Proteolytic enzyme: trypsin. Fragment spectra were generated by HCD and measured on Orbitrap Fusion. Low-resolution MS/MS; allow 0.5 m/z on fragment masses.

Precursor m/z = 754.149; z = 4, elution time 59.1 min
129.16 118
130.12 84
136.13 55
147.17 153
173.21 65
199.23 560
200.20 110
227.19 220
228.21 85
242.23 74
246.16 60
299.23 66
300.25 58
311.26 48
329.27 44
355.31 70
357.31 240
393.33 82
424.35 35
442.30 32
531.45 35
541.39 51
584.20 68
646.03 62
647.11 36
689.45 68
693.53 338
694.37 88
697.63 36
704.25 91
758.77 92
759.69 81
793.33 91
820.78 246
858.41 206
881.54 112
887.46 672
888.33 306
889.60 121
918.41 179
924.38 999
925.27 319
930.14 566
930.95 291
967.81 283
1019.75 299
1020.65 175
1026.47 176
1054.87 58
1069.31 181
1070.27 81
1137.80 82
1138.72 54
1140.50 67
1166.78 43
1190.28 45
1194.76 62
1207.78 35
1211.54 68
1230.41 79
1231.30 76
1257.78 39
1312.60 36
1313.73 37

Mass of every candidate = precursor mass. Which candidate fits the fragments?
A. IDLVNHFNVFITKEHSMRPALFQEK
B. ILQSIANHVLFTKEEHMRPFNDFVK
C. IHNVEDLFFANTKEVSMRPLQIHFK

The peptide is ILQSIANHVLFTKEEHMRPFNDFVK (B). b and y ions that find a matching peak: 7 for A, 21 for B and 4 for C.

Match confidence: 99%
Fragment assignments:
y1-H2O: 129.16
y1: 147.17
a2: 199.23
b2: 227.19
y2: 246.16
b3: 355.31
y3: 393.33
b4-H2O: 424.35
b4: 442.30
y10++: 646.03
y18+++: 758.77
y20+++: 820.78
y21+++: 858.41
y22+++: 887.46
y14++: 889.60
y23+++: 930.14
y24+++: 967.81
y16++: 1019.75
y17++: 1069.31
y18++: 1137.80
y19++: 1194.76
y20++: 1230.41